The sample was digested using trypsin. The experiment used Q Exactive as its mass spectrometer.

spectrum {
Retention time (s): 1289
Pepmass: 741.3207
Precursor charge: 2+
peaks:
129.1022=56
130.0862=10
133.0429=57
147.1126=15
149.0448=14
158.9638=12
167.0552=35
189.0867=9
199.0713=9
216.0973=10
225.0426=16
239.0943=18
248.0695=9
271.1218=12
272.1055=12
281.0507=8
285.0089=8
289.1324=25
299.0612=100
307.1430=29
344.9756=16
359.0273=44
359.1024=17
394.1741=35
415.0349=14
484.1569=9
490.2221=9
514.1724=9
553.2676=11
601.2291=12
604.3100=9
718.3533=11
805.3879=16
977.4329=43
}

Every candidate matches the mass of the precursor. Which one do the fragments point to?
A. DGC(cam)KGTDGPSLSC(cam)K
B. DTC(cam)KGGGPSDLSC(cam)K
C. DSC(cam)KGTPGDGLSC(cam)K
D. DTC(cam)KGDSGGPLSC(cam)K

Candidate D. Ion matches (b and y): 3 for A, 5 for B, 3 for C and 8 for D.

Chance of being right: 0.99
Peak annotations:
| m/z | ion |
|---|---|
| 129.10 | y1-H2O |
| 130.09 | y1-NH3 |
| 133.04 | imm(C(cam)) |
| 147.11 | y1 |
| 189.09 | a2 |
| 199.07 | b2-H2O |
| 289.13 | y2-H2O |
| 307.14 | y2 |
| 359.10 | b3-H2O |
| 394.17 | y3 |
| 553.27 | y11^2+ |
| 604.31 | y5 |
| 718.35 | y7 |
| 805.39 | y8 |
| 977.43 | y10 |